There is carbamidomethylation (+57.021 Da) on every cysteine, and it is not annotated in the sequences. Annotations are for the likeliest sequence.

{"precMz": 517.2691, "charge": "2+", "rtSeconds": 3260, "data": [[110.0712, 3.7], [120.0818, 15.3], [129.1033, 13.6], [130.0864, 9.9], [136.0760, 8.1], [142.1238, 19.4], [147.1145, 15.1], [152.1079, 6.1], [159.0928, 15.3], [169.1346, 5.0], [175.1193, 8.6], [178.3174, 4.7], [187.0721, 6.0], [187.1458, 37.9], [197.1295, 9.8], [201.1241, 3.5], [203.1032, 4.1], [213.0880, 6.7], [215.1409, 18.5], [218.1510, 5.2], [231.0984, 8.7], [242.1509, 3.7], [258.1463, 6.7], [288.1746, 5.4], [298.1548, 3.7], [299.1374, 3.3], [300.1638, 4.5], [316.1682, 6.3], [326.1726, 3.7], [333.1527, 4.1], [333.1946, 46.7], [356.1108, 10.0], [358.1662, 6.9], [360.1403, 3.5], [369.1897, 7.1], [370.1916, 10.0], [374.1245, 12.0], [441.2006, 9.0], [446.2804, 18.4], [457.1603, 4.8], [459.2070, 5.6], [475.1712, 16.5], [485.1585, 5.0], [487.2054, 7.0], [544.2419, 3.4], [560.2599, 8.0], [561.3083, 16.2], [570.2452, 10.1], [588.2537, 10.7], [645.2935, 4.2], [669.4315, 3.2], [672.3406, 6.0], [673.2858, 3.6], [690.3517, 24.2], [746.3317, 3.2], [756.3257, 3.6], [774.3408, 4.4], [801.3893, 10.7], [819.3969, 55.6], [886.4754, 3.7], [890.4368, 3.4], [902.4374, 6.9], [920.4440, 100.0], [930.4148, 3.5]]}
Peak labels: [(147.1145, "y1 +K"), (333.1946, "y2 +W"), (446.2804, "y3 +L"), (561.3083, "y4 +D"), (690.3517, "y5 +E"), (819.3969, "y6 +E"), (920.4440, "y7 +T"), (215.1409, "b2 +IT"), (588.2537, "b5 +EED"), (129.1033, "y1-18"), (130.0864, "y1-17"), (316.1682, "y2-17"), (672.3406, "y5-18"), (801.3893, "y6-18"), (902.4374, "y7-18"), (197.1295, "b2-18"), (326.1726, "b3-18"), (570.2452, "b5-18"), (187.1458, "a2"), (560.2599, "a5"), (203.1032, "internal-TE-28"), (213.0880, "internal-TE-18"), (231.0984, "internal-TE"), (356.1108, "internal-EED-18"), (358.1662, "internal-EDL"), (360.1403, "internal-TEE"), (374.1245, "internal-EED"), (475.1712, "internal-TEED"), (487.2054, "internal-EEDL"), (544.2419, "internal-EDLW"), (159.0928, "imm. W")]
Candidate sequences:
* ITEEDLWK | 99%
PTMs: none
Molecular formula: C47H72N10O16
Cleavages seen: 7 of 7
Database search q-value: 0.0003
Order not shown by the fragments: none

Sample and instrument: Enzyme used for proteolysis: trypsin. Data were collected with HCD fragmentation on Orbitrap Fusion Lumos.